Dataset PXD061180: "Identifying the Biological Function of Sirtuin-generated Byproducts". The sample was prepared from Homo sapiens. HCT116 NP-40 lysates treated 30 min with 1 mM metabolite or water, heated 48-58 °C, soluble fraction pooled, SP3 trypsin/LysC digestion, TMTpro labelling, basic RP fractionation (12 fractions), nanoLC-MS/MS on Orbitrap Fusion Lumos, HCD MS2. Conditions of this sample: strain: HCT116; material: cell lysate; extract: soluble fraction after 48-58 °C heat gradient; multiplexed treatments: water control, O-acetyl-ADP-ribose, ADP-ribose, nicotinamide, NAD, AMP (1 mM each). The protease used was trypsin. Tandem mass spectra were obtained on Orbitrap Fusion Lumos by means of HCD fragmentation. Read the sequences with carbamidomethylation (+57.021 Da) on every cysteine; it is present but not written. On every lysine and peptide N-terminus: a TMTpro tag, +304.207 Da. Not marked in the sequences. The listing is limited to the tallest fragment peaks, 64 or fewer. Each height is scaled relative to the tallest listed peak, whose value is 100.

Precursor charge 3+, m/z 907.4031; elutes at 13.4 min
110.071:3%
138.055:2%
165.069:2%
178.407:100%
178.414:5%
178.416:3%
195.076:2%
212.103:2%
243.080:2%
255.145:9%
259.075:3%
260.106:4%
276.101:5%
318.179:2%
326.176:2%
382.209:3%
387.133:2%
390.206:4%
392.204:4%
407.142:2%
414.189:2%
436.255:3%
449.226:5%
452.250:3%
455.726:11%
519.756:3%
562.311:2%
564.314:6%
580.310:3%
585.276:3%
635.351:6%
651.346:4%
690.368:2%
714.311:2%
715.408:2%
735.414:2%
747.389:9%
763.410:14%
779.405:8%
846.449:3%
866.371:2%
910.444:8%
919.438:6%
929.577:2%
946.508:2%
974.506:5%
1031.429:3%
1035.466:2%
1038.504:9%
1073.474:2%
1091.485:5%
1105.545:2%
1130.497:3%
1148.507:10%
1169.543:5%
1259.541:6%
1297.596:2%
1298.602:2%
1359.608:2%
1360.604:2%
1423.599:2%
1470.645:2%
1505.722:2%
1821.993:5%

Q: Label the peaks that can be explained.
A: 255.145 y2 +HV, 392.204 y3 +H, 449.226 y4 +G, 562.311 y5 +L, 690.368 y7 +GA, 747.389 y8 +G, 919.438 y10 +GD, 1091.485 y12 +GD, 1148.507 y13 +G, 1423.599 y15 +M(ox)Q, 436.255 b1 +M, 564.314 b2 +Q, 635.351 b3 +A, 763.410 b4 +Q, 910.444 b5 +M(ox), 1038.504 b6 +Q, 1169.543 b7 +M, 1297.596 b8 +Q, 1073.474 y12-H2O, 1130.497 y13-H2O, 1259.541 y14-NH3, 1359.608 y15-CH4SO, 846.449 b5-CH4SO, 974.506 b6-CH4SO, 1105.545 b7-CH4SO, 735.414 a4, 1360.604 precursor++, 407.142 M(ox)QM internal, 110.071 immonium H, 1298.602 b8 iso1

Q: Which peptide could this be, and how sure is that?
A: MQAQM(ox)QMQM(ox)QGGDGDGGALGHHV [fairly confident, 85%]; else M(ox)QAQMQMQM(ox)QGGDGDGGALGHHV [doubtful, 10%]
Too few site-determining ions to place the modification firmly.

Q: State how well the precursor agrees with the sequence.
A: The calculated m/z equals 907.4038; accordingly, the error equals -0.8 ppm.